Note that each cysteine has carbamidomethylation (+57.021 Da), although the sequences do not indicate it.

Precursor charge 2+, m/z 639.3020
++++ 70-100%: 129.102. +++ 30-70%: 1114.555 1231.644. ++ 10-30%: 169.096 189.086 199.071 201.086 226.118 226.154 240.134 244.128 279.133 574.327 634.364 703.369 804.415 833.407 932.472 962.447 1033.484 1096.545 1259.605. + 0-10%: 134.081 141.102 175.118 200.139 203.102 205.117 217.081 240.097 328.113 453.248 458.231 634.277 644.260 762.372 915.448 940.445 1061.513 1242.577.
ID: DTEQTEARKEA
P(correct): 99%
Alternative assignments: none close
Modifications: none
Formula: C50H84N16O23
Precursor error: -0.1 ppm
Intensity explained: 25%
Bond coverage: 5 of 10
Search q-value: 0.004
Taxon: Caenorhabditis elegans
Observed mass: 1276.589 Da
Peptide ends: one end was not made by the enzyme
Order not shown by the fragments: D1-T2, A7-A11
Interpreted peaks:
ion	m/z
y7	804.415
y8	932.472
y5	574.327
a2	189.086
b2-H2O	199.071
y6	703.369
y2-H2O	201.086
b3-H2O	328.113
y8-NH3(2+)	458.231
y8-NH3	915.448
y9	1061.513
b2	217.081

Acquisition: The sample under study is from Caenorhabditis elegans. Experimental condition: strain: syp-4::ha(ie29); gfp::cosa-1(meIs8); genotype: HA-tagged SYP-4, GFP-tagged COSA-1; material: meiotic nuclei from germline; time: young adult (48 hours after L1); medium: peptone-enriched nematode growth medium with E. coli OP50; treatment: bait: anti-HA antibody (SYP-4::HA); extract: anti-HA immunoprecipitation, in-gel digestion. Proteins were proteolysed with chymotrypsin.